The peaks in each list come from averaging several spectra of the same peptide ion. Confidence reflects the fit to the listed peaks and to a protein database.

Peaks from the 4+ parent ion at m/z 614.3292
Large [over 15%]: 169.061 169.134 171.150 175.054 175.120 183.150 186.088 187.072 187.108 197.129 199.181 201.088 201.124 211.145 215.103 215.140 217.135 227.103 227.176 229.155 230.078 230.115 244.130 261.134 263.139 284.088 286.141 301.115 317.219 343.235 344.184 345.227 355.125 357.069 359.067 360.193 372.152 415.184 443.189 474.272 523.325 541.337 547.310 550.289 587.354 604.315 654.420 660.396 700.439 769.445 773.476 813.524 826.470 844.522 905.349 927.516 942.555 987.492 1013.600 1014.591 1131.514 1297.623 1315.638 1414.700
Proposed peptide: IALLAMYHDASEVLTGDLPTPVK
P(correct): 90%
Chemical formula: C111H180N26O34S | Theoretical neutral mass: 2453.2876 Da | Share of listed intensity explained: 26% | Order taken from the database: I1-A10, S11-E12, P19-T20, P21-K23
Identified fragments: 229.16 -> y2-NH3, 286.14 -> int GDL, 343.24 -> y3, 523.33 -> y5-H2O, 541.34 -> y5, 550.29 -> b10 2+, 654.42 -> y6, 769.45 -> y7, 826.47 -> y8, 927.52 -> y9, 1297.62 -> b12-H2O, 1315.64 -> b12, 1414.70 -> b13

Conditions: The sample derives from Escherichia coli. The spectra were recorded with HCD fragmentation.